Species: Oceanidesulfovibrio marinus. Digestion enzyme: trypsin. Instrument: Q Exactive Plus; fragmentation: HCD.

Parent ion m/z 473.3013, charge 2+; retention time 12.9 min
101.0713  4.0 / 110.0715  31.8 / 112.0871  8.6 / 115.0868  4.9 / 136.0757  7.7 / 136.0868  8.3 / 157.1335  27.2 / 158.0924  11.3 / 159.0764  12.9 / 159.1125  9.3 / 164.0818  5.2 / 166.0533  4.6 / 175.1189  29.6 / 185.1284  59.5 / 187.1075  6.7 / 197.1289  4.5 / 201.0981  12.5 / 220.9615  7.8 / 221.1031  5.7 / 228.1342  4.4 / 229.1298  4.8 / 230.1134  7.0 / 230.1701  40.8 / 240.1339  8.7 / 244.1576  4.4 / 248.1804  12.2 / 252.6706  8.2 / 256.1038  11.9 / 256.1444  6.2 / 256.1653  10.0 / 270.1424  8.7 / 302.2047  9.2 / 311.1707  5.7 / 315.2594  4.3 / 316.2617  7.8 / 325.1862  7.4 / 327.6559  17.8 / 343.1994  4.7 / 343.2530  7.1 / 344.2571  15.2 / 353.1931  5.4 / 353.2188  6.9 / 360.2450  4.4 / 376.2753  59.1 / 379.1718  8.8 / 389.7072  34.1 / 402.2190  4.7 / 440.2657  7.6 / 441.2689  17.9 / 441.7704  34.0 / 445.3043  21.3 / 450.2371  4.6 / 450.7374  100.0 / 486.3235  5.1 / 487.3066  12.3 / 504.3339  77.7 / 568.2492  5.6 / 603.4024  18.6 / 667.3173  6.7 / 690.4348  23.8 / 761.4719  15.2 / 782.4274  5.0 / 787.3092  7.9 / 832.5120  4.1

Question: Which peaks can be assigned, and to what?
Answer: [(376.2753, "y1"), (504.3339, "y2"), (603.4024, "y3"), (690.4348, "y4"), (761.4719, "y5"), (832.5120, "y6"), (185.1284, "b2"), (256.1653, "b3"), (343.1994, "b4"), (486.3235, "y2-H2O"), (487.3066, "y2-NH3"), (325.1862, "b4-H2O"), (157.1335, "a2"), (230.1134, "AAS internal"), (101.0713, "immonium Q"), (230.1701, "intact tag")]

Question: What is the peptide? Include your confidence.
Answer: IAASVQK[+229.1629] (99%)

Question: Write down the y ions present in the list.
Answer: y1, y2, y3, y4, y5 and y6.

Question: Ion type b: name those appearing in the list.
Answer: b2, b3 and b4.

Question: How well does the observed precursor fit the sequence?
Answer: m/z (calc) = 473.3002; error = +2.4 ppm.

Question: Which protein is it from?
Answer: Anti-sigma factor antagonist (E8L03_19980, A0ABX6NLF7), residues 81 to 87; the same sequence is also encoded elsewhere (other genes: 1).